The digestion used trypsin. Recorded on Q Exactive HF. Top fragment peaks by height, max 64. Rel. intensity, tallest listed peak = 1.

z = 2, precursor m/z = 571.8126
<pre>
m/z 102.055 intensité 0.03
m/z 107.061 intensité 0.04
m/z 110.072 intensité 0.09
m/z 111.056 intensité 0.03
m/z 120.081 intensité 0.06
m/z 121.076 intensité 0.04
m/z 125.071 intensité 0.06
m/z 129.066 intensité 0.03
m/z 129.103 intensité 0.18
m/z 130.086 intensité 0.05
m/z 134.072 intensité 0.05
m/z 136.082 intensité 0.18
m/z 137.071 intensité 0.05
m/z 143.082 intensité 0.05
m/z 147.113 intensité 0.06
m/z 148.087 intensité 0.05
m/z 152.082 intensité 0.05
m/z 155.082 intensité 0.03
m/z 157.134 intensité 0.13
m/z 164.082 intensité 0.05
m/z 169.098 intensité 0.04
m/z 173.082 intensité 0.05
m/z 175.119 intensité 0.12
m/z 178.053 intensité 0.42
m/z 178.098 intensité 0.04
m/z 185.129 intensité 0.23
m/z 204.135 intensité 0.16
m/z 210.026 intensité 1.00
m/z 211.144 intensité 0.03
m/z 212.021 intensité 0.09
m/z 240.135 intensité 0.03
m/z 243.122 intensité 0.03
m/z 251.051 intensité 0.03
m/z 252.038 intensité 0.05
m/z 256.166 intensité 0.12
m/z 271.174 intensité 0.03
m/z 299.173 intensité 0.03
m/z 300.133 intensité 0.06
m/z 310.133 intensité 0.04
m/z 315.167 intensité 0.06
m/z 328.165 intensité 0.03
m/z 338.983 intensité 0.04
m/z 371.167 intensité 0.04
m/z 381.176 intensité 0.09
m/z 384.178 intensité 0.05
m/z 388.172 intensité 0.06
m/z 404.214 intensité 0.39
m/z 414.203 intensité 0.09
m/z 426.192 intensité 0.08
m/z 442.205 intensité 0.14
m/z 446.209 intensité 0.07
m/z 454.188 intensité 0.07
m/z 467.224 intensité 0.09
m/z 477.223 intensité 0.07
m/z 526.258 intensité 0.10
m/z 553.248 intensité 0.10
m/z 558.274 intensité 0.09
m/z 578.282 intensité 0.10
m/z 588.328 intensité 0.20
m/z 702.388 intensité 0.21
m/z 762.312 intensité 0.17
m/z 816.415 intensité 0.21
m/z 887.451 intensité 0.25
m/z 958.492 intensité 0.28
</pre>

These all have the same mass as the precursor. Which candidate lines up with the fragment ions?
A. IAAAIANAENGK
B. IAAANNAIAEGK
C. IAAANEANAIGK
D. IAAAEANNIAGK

Answer: B
The b and y ions that match come to 7 for A, 10 for B, 8 for C and 7 for D.

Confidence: 0.99
Marked peaks: immonium E 102.06; y1-18 129.10; y1-17 130.09; y1 147.11; a2 157.13; b2 185.13; y2 204.14; b3 256.17; internal NAI 299.17; internal ANN 300.13; y3-18 315.17; internal AAAN 328.17; internal AANN 371.17; y4 404.21; y6 588.33; y7 702.39; y8 816.42; y9 887.45; y10 958.49